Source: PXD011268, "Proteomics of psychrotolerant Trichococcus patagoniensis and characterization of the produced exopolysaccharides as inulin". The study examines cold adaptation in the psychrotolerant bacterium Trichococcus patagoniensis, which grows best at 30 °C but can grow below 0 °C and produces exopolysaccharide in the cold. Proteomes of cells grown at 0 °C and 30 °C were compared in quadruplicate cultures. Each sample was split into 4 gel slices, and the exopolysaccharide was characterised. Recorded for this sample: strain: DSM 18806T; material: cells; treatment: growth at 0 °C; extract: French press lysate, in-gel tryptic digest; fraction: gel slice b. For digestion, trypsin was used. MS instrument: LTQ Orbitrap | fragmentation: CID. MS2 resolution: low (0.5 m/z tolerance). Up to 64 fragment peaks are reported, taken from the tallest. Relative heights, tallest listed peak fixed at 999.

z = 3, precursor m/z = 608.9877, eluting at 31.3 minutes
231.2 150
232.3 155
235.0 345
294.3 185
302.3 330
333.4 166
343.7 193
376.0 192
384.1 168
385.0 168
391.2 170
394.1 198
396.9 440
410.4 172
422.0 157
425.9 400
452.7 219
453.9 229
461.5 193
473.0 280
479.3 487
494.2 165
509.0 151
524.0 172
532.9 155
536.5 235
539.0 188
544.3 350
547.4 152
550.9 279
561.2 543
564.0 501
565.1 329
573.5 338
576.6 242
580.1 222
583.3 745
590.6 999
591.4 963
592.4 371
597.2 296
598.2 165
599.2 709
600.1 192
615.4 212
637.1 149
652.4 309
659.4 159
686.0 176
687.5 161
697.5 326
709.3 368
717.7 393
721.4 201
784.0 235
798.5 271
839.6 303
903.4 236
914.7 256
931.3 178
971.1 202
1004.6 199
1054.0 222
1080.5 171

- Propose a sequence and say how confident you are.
    MQAAHAQLANEVGIPFK (0.98)

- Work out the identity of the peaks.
  294.3	y2
384.1	b4-H2O
391.2	y3
452.7	y8²⁺ or b9-H2O²⁺
544.3	y10²⁺
561.2	y5
583.3	b11²⁺
717.7	b14²⁺
903.4	y8

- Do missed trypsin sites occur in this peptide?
  No missed sites.

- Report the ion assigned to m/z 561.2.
  It is y5 at m/z 561.2: the last 5 residues (GIPFK), charge 1+.

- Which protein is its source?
  Ribonuclease J (rnj, A0A2T5IRE2), residues 392 to 408.